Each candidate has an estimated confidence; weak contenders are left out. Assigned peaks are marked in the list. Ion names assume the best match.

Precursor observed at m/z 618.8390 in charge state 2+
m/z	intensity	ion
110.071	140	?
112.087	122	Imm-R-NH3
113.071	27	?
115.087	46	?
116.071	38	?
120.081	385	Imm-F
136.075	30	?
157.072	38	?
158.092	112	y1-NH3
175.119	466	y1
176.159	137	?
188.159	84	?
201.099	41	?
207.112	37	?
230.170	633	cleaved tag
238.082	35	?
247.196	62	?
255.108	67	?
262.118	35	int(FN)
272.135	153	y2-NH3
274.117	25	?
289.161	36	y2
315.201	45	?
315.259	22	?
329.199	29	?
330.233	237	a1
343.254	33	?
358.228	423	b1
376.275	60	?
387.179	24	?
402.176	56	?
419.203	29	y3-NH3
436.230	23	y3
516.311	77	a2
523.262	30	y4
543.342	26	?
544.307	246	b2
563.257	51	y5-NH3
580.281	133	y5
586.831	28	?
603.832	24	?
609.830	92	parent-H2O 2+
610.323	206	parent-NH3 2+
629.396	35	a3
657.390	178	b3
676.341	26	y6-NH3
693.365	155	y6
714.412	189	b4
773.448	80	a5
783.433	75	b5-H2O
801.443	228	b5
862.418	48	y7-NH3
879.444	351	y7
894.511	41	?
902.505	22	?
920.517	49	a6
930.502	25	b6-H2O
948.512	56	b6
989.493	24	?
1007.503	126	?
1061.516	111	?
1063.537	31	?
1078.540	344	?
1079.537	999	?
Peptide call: (+229.16)-QWLGSFNR (almost certain)
Calculated monoisotopic mass: 1235.6614 Da
Share of listed intensity explained: 64%
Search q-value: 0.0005
From protein: DUF1772 domain-containing protein (NEMVEDRAFT_v1g242998, A7S5I1)
Taxon: Nematostella vectensis
Observed mass: 1235.663 Da
Residues the ladder does not order: none

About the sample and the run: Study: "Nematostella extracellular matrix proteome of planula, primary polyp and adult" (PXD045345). Material from Nematostella vectensis was analysed. Sample conditions: material: decellularized mesoglea (extracellular matrix). Protease for the digest: trypsin. Instrument of acquisition: Q Exactive.